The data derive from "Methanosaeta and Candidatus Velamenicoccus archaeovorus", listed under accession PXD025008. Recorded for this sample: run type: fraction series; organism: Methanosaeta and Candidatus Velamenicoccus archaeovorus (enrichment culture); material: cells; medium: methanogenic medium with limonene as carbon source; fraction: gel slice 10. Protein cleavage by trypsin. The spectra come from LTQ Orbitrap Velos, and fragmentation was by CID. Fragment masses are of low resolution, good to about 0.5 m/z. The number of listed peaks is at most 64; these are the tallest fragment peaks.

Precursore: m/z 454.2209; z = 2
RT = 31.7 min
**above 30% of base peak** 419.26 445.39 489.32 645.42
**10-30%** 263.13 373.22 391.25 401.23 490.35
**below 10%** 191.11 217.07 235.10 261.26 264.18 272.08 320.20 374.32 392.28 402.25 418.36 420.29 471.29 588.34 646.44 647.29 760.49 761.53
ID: FDGVPMGGK (prob. 99%)
Modified residues: none
Chemical formula: C40H62N10O12S
Calculated mass: 906.4269 Da
Precursor error: +0.3 ppm
Explained intensity: 90%
Cleavages seen: 5 of 8
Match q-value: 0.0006
Ion assignments:
235.10	a2
261.26	y3
263.13	b2
320.20	b3
391.25	a4
401.23	b4-H2O
419.26	b4
420.29	b4 isotope
445.39	precursor-H2O^2
489.32	y5
490.35	y5 isotope
588.34	y6
645.42	y7
646.44	y7 isotope
760.49	y8